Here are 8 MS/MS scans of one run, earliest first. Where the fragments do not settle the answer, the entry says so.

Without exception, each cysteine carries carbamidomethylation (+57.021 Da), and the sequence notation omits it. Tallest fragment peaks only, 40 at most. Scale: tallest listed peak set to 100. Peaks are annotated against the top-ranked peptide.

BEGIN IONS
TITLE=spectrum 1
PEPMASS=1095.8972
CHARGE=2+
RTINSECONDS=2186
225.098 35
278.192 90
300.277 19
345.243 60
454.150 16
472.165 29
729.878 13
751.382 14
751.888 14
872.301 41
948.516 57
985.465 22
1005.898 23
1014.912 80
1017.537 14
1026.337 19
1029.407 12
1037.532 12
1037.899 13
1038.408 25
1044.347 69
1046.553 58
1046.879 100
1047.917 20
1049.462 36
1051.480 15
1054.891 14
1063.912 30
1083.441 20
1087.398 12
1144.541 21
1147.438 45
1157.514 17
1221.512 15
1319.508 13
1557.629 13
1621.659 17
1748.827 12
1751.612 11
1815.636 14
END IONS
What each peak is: 278.192 (y2) | 1147.438 (y9) | 1319.508 (y11) | 225.098 (b2) | 472.165 (b4) | 872.301 (b8) | 1044.347 (b10) | 1049.462 (y9-H3PO4) | 1083.441 (y9-CH4SO) | 1221.512 (y11-H3PO4) | 1621.659 (y15-H3PO4) | 454.150 (b4-H2O) | 1026.337 (b10-H2O) | 1815.636 (b17-H3PO4) | 1087.398 (p-NH3 2+)
Candidates:
1) HSCSPMGDGDPEAM[Oxidation]EES[Phospho]PR[Label:13C(6)] 0.90
Modifications: oxidation on M14, phosphorylation on S17 and a heavy SILAC label on R19
Chemical formula: C75[13C]6H126N25O38PS3
Backbone bonds with an ion: 5 of 18
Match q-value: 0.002

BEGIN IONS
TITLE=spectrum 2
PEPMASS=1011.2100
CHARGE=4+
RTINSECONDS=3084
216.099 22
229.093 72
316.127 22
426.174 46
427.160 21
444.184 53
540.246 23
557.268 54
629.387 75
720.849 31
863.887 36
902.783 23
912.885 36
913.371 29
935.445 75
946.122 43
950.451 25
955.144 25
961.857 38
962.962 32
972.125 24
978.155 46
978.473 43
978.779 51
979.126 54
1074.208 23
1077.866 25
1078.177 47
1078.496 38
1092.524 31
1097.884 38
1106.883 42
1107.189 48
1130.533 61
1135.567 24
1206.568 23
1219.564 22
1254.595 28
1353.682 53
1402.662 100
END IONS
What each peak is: 629.387 (y5) | 950.451 (y8) | 1092.524 (y10) | 1206.568 (y11) | 720.849 (y13 2+) | 229.093 (b2) | 316.127 (b3) | 444.184 (b4) | 557.268 (b5) | 426.174 (b4-H2O) | 427.160 (b4-NH3) | 540.246 (b5-NH3) | 216.099 (int ASG)
Candidates:
1) NNSQIASGQNQPQAAAGSHQLS[Phospho]M[Oxidation]GQPHNAAGPS[Phospho]PHTLR[Label:13C(6)] 0.20
2) NNSQIASGQNQPQAAAGS[Phospho]HQLSM[Oxidation]GQPHNAAGPS[Phospho]PHTLR[Label:13C(6)] 0.20
3) NNSQIAS[Phospho]GQNQPQAAAGSHQLSM[Oxidation]GQPHNAAGPS[Phospho]PHTLR[Label:13C(6)] 0.15

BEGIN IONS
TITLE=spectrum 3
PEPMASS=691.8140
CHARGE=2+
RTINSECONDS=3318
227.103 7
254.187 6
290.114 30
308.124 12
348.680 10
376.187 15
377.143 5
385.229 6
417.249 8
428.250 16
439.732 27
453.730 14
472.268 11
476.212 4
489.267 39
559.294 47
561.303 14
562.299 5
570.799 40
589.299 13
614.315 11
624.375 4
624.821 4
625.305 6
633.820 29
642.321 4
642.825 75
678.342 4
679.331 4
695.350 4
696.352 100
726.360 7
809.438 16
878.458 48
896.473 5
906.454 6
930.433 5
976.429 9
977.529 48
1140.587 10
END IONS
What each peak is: 385.229 (y3) | 559.294 (y5) | 696.352 (y6) | 348.680 (y6 2+) | 809.438 (y7) | 976.429 (y8) | 308.124 (b3) | 678.342 (y6-H2O) | 679.331 (y6-NH3) | 878.458 (y8-H3PO4) | 439.732 (y8-H3PO4 2+) | 977.529 (y9-H3PO4) | 489.267 (y9-H3PO4 2+) | 1140.587 (y10-H3PO4) | 570.799 (y10-H3PO4 2+) | 614.315 (y11-H3PO4 2+) | 290.114 (b3-H2O) | 476.212 (b5-H3PO4) | 589.299 (b6-H3PO4) | 726.360 (b7-H3PO4) | 642.825 (p-H3PO4 2+)
Candidates:
1) GSYVS[Phospho]IHSSGFR[Label:13C(6)] 0.99
Modifications: phosphorylation on S5 and a heavy SILAC label on R12
Chemical formula: C51[13C]6H86N17O21P
Backbone bonds with an ion: 6 of 11
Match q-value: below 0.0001

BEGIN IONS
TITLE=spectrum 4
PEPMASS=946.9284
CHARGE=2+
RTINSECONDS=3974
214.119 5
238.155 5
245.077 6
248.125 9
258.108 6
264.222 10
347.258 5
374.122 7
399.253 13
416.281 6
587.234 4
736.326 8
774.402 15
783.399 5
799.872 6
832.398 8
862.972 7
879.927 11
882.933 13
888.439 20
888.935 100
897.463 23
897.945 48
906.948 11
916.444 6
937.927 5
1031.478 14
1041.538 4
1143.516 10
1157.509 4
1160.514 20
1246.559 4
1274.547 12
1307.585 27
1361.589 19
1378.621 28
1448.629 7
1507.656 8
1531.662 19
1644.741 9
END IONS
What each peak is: 264.222 (y2) | 1157.509 (y9) | 832.398 (y14 2+) | 736.326 (b7) | 1143.516 (b10) | 1274.547 (b11) | 1361.589 (b12) | 1448.629 (b13) | 347.258 (y3-H3PO4) | 783.399 (y14-H3PO4 2+) | 1531.662 (b14-H3PO4) | 1644.741 (b15-H3PO4) | 1246.559 (a11) | 897.945 (p-H3PO4 2+) | 937.927 (p-H2O 2+)
Candidates:
1) NDGSAER[Label:13C(6)]PYFMSST[Phospho]LK[Label:2H(4)] 0.90
2) NDGSAER[Label:13C(6)]PYFMSS[Phospho]TLK[Label:2H(4)] 0.05
Modifications: a heavy SILAC label on R7, phosphorylation on T14 and a SILAC label on K16
Chemical formula: C71[13C]6H116[2H]4N21O30PS
Backbone bonds with an ion: 7 of 15
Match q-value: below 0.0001

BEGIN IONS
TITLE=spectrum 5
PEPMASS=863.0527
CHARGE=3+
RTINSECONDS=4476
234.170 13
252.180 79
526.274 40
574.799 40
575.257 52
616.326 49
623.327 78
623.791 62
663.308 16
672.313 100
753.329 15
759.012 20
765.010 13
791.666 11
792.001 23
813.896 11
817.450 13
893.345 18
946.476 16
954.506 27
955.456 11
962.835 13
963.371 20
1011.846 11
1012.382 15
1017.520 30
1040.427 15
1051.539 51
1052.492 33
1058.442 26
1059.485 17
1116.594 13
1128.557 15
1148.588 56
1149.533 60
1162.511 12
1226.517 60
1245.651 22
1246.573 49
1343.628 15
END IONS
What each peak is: 616.326 (y5) | 1149.533 (y10) | 575.257 (y10 2+) | 1246.573 (y11) | 623.791 (y11 2+) | 1343.628 (y12) | 672.313 (y12 2+) | 1058.442 (b9) | 954.506 (y9-H3PO4) | 1051.539 (y10-H3PO4) | 526.274 (y10-H3PO4 2+) | 1148.588 (y11-H3PO4) | 574.799 (y11-H3PO4 2+) | 1245.651 (y12-H3PO4) | 623.327 (y12-H3PO4 2+) | 663.308 (y12-H2O 2+) | 893.345 (b8-H2O) | 1040.427 (b9-H2O) | 1226.517 (b11-H2O)
Candidates:
1) IPM[Oxidation]T[Phospho]PTSSFVSPPPPTAS[Phospho]PHSNR[Label:13C(6)] 0.25
2) IPM[Oxidation]TPTS[Phospho]SFVSPPPPTAS[Phospho]PHSNR[Label:13C(6)] 0.10
3) IPM[Oxidation]TPT[Phospho]SSFVSPPPPTAS[Phospho]PHSNR[Label:13C(6)] 0.10

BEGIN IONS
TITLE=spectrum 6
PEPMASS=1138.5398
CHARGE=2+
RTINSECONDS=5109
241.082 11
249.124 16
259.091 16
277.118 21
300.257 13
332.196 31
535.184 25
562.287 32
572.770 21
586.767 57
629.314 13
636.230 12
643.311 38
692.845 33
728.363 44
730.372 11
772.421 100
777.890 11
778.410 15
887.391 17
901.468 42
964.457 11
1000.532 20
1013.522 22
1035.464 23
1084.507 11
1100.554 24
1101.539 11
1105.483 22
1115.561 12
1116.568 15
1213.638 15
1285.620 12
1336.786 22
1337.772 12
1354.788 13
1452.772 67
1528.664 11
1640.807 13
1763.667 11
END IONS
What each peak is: 730.372 (y6) | 1013.522 (y9) | 1100.554 (y10) | 1213.638 (y11) | 1452.772 (y14) | 535.184 (b5) | 636.230 (b6) | 1354.788 (y14-H3PO4)
Candidates:
1) DSM[Oxidation]NATSTPAALSPSVLTT[Phospho]PSK[Label:2H(4)] 0.55
2) DSM[Oxidation]NATSTPAALSPSVLTTPS[Phospho]K[Label:2H(4)] 0.20
3) DSM[Oxidation]NATSTPAALSPSVLT[Phospho]TPSK[Label:2H(4)] 0.10

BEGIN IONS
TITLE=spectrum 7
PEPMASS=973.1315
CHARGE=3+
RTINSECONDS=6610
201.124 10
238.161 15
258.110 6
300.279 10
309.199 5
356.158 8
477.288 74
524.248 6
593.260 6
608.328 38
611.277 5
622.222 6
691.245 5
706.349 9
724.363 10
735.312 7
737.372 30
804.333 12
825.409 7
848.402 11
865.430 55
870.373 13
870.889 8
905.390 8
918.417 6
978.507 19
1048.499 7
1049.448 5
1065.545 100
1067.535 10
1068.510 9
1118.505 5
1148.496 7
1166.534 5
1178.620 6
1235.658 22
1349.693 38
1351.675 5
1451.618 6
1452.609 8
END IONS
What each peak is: 238.161 (y2) | 309.199 (y3) | 477.288 (y5) | 608.328 (y6) | 737.372 (y7) | 865.430 (y8) | 978.507 (y9) | 1065.545 (y10) | 1178.620 (y11) | 1235.658 (y12) | 1349.693 (y13) | 622.222 (b6) | 848.402 (y8-NH3) | 356.158 (b4-H3PO4) | 524.248 (b6-H3PO4) | 611.277 (b7-H3PO4) | 691.245 (b7-H2O) | 724.363 (b8-H3PO4) | 804.333 (b8-H2O) | 825.409 (b9-H3PO4) | 905.390 (b9-H2O) | 1148.496 (b12-H2O) | 1451.618 (b15-H2O) | 1452.609 (b15-NH3) | 201.124 (int SI) | 258.110 (int QE)
Candidates:
1) ATNS[Phospho]PASITGSVSDTVNGISIQEMPAAGR[Label:13C(6)] 0.90
2) AT[Phospho]NSPASITGSVSDTVNGISIQEMPAAGR[Label:13C(6)] 0.10
Modifications: phosphorylation on S4 and a heavy SILAC label on R29
Chemical formula: C110[13C]6H196N35O48PS
Backbone bonds with an ion: 12 of 28

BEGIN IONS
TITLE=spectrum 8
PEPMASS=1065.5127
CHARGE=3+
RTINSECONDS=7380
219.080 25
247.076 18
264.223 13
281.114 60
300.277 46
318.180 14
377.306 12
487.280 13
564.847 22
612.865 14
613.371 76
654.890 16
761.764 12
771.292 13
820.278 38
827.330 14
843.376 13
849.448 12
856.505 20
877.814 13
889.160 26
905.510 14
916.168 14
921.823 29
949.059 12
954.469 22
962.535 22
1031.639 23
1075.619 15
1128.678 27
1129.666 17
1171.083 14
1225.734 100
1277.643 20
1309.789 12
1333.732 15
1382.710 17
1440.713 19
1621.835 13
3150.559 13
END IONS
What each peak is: 264.223 (y2) | 377.306 (y3) | 1031.639 (y9) | 1128.678 (y10) | 564.847 (y10 2+) | 1225.734 (y11) | 613.371 (y11 2+) | 905.510 (y16 2+) | 247.076 (b2) | 654.890 (y12-H3PO4 2+) | 856.505 (y16-H3PO4 2+) | 1277.643 (y23-NH3 2+) | 1382.710 (y25-NH3 2+) | 219.080 (a2)
Candidates:
1) DMS[Phospho]PLSETEMALGK[Label:2H(4)]DVT[Phospho]PPPETEVVLIK[Label:2H(4)] 0.60
2) DMSPLS[Phospho]ETEMALGK[Label:2H(4)]DVT[Phospho]PPPETEVVLIK[Label:2H(4)] 0.20
3) DMSPLSET[Phospho]EMALGK[Label:2H(4)]DVT[Phospho]PPPETEVVLIK[Label:2H(4)] 0.05

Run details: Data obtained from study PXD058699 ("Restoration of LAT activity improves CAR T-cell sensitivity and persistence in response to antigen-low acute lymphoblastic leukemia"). Taxon: Homo sapiens. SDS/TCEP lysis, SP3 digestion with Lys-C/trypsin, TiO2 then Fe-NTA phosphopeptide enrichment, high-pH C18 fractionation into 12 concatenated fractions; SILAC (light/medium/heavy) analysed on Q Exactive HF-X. Conditions of this sample: strain: Jurkat (CD22BBz CAR clone) co-incubated with NALM6; material: cells; time: 15 min co-incubation; extract: phosphopeptides (TiO2 and Fe-NTA enrichment); fraction: high pH fraction 5. Peptides were produced with trypsin as the protease. Precursors were fragmented using HCD; instrument: Q Exactive HF-X.